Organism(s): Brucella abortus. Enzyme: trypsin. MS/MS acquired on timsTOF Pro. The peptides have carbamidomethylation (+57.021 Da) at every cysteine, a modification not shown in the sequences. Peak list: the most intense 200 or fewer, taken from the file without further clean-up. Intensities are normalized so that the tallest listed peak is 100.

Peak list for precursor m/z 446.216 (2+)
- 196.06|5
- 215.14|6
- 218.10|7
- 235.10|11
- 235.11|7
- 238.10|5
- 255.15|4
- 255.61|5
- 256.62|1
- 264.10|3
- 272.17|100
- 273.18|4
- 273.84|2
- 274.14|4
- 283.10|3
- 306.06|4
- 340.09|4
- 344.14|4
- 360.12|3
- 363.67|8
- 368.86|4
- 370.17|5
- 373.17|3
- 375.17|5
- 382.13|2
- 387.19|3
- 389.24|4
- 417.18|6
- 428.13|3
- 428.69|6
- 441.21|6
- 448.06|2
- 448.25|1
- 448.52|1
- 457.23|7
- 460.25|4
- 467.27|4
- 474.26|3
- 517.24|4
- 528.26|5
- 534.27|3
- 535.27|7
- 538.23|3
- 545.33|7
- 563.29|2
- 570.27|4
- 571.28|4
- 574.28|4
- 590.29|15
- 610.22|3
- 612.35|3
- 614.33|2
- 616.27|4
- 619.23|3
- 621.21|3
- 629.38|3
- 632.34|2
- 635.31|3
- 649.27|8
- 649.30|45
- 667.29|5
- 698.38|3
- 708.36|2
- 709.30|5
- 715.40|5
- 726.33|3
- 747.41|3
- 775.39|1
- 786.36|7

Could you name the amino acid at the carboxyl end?
That is arginine (R).

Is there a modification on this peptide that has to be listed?
The answer is no.

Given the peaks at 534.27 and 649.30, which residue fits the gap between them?
Gap of 115.03 observed, consistent with residue mass 115.03 for aspartate (D).

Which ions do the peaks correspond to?
| m/z | ion |
|---|---|
| 215.14 | a2 |
| 255.15 | y2-NH3 |
| 272.17 | y2 |
| 370.17 | y3-NH3 |
| 373.17 | y6-NH3 2+ |
| 387.19 | y3 |
| 517.24 | y4-NH3 |
| 534.27 | y4 |
| 649.30 | y5 |

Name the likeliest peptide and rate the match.
EIDFDPR
Chance of being right: 98%
Other candidates: none found

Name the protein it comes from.
DNA repair protein RecN (recN, Q57C88), residues 289 to 295.

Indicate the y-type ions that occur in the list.
y2, y3, y4 and y5.

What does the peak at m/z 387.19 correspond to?
That's y3 at m/z 387.19, in other words the last 3 residues (DPR), charge 1+.

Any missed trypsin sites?
Missed sites: 0.